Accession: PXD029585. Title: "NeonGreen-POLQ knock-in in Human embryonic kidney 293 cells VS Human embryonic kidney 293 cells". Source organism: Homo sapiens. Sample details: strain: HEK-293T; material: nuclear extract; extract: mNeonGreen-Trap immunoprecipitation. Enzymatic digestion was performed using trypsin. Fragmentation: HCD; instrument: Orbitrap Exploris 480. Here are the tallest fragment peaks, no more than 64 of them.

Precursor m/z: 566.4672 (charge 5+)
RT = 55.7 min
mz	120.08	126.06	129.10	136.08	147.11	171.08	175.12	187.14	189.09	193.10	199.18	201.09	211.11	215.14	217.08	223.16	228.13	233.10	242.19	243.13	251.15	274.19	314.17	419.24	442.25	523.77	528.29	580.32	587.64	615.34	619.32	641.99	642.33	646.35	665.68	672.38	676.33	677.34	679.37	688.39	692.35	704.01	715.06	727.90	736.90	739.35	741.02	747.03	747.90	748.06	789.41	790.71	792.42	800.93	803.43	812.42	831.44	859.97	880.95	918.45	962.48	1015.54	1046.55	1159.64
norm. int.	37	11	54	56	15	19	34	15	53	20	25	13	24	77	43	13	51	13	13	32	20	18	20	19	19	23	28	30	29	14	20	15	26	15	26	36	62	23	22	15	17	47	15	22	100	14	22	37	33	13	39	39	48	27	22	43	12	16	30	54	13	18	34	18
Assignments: 175.12 [y1]; 419.24 [y3]; 615.34 [y10++]; 679.37 [y11++]; 747.90 [y12++]; 812.42 [y13++]; 880.95 [y14++]; 587.64 [y14+++]; 962.48 [y15++]; 641.99 [y15+++]; 665.68 [y16+++]; 704.01 [y17+++]; 747.03 [y18+++]; 790.71 [y19+++]; 243.13 [b2]; 215.14 [a2]; 136.08 [imm. Y]; 642.33 [y15+++ 13C]
First choice: LESEMEDAYHEHQANLLRQDLMR
Certainty: almost certain
Modifications: none | Molecular formula: C118H186N36O41S2 | Error: -0.8 ppm | Explained intensity: 32% | Order not shown by the fragments: L1-E2, S3-E4, A14-D20, L21-M22
Probable co-eluting peptide: VQEAILKELGSEEVR/3 at m/z 567.31, with 228.13 [b2]; 274.19 [y2]; 676.33 [y6]; 789.41 [y7]; 918.45 [y8]; 1046.55 [y9]; 1159.64 [y10]